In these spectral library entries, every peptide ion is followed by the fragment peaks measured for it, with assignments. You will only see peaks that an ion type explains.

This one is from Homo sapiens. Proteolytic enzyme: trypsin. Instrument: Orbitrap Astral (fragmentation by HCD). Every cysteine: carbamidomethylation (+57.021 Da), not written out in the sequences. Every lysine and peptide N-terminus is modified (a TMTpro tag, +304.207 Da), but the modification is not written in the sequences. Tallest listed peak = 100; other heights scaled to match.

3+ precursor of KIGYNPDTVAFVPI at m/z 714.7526
[
120.080: I = 31 [immonium F]
136.076: I = 4 [immonium Y]
229.154: I = 100 [y2]
369.266: I = 15 [b1²⁺]
535.847: I = 18 [b4²⁺]
592.868: I = 48 [b5²⁺]
698.906: I = 25 [b7²⁺]
737.512: I = 5 [b1]
740.422: I = 8 [b8-H2O²⁺]
749.428: I = 47 [b8²⁺]
790.449: I = 12 [b9-NH3²⁺]
825.472: I = 13 [b10-H2O²⁺]
834.477: I = 59 [b10²⁺]
908.017: I = 36 [b11²⁺]
957.548: I = 77 [b12²⁺]
]
Probability correct: 99%

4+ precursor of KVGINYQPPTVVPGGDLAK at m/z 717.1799
[
136.075: I = 14 [immonium Y]
212.103: I = 4 [int. PGG]
278.149: I = 12 [int. PPT-H2O]
296.160: I = 15 [int. PPT]
305.212: I = 10 [tag ion]
327.130: I = 33 [int. PGGD]
395.230: I = 14 [int. PPTV]
447.307: I = 5 [b3²⁺]
451.319: I = 43 [y1]
481.284: I = 27 [y7²⁺]
494.297: I = 13 [int. PPTVV]
503.844: I = 6 [b4²⁺]
522.358: I = 38 [y2]
530.817: I = 6 [y8²⁺]
560.869: I = 24 [b5²⁺]
635.441: I = 13 [y3]
642.400: I = 24 [b6²⁺]
706.427: I = 100 [b7²⁺]
754.953: I = 4 [b8²⁺]
807.488: I = 10 [y5]
836.578: I = 6 [b2]
864.512: I = 7 [y6]
903.539: I = 7 [b11²⁺]
944.071: I = 5 [b12-H2O²⁺]
944.541: I = 5 [y7-NH3]
961.564: I = 35 [y7]
1383.854: I = 7 [a7]
1411.853: I = 21 [b7]
]
Probability correct: 99%